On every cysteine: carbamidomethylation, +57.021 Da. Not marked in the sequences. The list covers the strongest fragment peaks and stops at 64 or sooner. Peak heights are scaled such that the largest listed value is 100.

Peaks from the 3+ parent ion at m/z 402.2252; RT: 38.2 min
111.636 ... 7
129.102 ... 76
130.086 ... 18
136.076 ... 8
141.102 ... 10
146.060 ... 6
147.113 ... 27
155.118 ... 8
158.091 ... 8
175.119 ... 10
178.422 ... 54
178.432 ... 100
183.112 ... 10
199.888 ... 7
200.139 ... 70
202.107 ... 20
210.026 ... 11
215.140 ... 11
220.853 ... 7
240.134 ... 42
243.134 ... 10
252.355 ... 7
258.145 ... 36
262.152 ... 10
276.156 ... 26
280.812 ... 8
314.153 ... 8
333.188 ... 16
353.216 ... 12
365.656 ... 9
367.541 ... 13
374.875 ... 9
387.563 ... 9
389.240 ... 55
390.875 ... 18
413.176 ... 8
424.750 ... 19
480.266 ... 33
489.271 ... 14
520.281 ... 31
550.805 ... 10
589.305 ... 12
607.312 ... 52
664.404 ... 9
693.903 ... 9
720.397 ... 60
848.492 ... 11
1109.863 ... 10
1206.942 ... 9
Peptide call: NIEKISMLEK
Reliability: 99%
PTMs: none
Chemical formula: C52H93N13O17S
Precursor error: +0.4 ppm
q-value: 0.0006
Protein: Prothrombin (F2, P00734)
Location: 437-446
Protein's organism: Homo sapiens
Stretches of unproven order: N1-I2
Interpreted peaks: 147.113 [y1]; 276.156 [y2]; 389.240 [y3]; 520.281 [y4]; 607.312 [y5]; 720.397 [y6]; 848.492 [y7]; 424.750 [y7^2]; 489.271 [y8^2]; 129.102 [y1-H2O]; 130.086 [y1-NH3]; 258.145 [y2-H2O]; 589.305 [y5-H2O]; 480.266 [y8-H2O^2]; 200.139 [a2]; 215.140 [int IE-CO]; 243.134 [int IE]

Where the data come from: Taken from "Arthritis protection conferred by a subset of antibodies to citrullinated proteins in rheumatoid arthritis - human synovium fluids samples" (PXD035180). The sample material stems from Homo sapiens. The sample: material: synovial fluid, immunoprecipitated; clinical group: rheumatoid arthritis. Protease for the digest: trypsin. The fragmentation method was HCD, and the measurements were made on Orbitrap Fusion Lumos.